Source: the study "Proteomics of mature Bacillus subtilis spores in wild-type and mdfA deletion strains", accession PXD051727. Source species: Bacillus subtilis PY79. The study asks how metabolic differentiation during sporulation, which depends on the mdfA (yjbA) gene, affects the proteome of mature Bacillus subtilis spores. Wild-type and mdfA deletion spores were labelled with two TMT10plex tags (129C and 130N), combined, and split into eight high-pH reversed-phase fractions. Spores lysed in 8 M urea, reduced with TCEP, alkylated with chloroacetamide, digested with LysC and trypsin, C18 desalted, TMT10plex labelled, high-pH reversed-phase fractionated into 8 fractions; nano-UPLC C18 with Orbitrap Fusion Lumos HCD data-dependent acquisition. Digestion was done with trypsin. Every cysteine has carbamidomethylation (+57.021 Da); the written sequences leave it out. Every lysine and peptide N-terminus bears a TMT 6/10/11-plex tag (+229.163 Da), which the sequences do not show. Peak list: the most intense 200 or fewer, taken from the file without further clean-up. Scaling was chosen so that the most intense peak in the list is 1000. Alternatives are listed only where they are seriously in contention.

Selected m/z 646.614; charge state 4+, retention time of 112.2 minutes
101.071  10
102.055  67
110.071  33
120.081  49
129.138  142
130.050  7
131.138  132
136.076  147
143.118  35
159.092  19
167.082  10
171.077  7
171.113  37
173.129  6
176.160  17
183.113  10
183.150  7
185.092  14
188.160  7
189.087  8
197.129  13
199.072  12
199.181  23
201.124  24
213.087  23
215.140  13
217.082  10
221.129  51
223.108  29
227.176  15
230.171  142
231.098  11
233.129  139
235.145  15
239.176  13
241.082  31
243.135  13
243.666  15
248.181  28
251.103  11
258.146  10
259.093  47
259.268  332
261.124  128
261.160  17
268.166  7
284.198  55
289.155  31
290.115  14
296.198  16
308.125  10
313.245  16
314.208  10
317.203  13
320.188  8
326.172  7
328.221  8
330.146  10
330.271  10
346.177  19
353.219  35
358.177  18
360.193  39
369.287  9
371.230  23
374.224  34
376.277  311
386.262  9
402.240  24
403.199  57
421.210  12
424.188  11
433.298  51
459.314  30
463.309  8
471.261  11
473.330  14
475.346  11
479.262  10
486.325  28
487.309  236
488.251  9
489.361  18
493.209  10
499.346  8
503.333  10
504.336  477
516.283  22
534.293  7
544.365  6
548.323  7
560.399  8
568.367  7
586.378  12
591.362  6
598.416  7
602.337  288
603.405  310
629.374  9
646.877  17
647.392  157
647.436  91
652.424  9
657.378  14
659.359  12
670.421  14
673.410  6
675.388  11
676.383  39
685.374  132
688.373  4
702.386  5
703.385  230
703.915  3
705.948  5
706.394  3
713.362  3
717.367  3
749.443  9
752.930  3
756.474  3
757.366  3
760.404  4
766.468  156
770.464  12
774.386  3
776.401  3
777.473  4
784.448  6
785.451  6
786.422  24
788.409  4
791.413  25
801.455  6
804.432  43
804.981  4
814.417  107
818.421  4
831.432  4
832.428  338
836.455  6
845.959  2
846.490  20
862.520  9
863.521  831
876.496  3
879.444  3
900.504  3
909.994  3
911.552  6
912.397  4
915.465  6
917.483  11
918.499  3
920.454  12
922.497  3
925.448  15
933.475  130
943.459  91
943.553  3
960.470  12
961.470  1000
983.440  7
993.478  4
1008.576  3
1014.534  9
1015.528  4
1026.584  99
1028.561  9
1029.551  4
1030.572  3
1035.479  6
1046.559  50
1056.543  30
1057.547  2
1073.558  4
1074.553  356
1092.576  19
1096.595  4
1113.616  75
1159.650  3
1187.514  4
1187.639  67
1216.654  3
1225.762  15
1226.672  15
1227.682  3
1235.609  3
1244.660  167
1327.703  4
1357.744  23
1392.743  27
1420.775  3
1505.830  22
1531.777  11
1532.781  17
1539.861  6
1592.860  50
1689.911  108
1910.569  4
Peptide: SGLN[+0.9840]TEEILGLLSYPYVQK [near certain]
Modifications: deamidation on N4
Cleavages seen: 18 of 18
Protein match: Spore germination lipase LipC (lipC, P42969)
Identified fragments: 376.277 = y1 | 504.336 = y2 | 603.405 = y3 | 766.468 = y4 | 863.521 = y5 | 1026.584 = y6 | 1113.616 = y7 | 317.203 = b1 | 374.224 = b2 | 487.309 = b3 | 602.337 = b4 | 703.385 = b5 | 832.428 = b6 | 961.470 = b7 | 1074.553 = b8 | 1187.639 = b9 | 1244.660 = b10 | 1357.744 = b11 | 486.325 = y2-H2O | 586.378 = y3-NH3 | 749.443 = y4-NH3 | 846.490 = y5-NH3 | 1096.595 = y7-NH3 | 685.374 = b5-H2O | 814.417 = b6-H2O | 943.459 = b7-H2O | 1056.543 = b8-H2O | 1539.861 = b13-H2O | 459.314 = a3 | 675.388 = a5 | 804.432 = a6 | 933.475 = a7 | 1046.559 = a8 | 1159.650 = a9 | 143.118 = GL-CO internal | 171.113 = GL internal | 173.129 = LS-CO internal | 183.113 = LS-H2O internal | 189.087 = N[+0.9840]T-CO internal | 199.072 = N[+0.9840]T-H2O internal | 199.181 = IL-CO internal | 201.124 = LS internal | 213.087 = TE-H2O internal | 215.140 = EI-CO internal | 217.082 = N[+0.9840]T internal | 223.108 = SY-CO internal | 227.176 = IL internal | 231.098 = TE internal | 233.129 = YP-CO internal | 241.082 = EE-H2O internal | 243.135 = EI internal | 251.103 = SY internal | 259.093 = EE internal | 261.124 = YP internal | 284.198 = ILG internal | 296.198 = LLS-H2O internal | 314.208 = LLS internal | 360.193 = PYV internal | 371.230 = GLLS internal | 424.188 = YPY internal | 488.251 = PYVQ internal | 101.071 = immonium Q | 102.055 = immonium E | 136.076 = immonium Y | 230.171 = intact tag | 129.138 = reporter | 131.138 = reporter | 1057.547 = b8-H2O isotope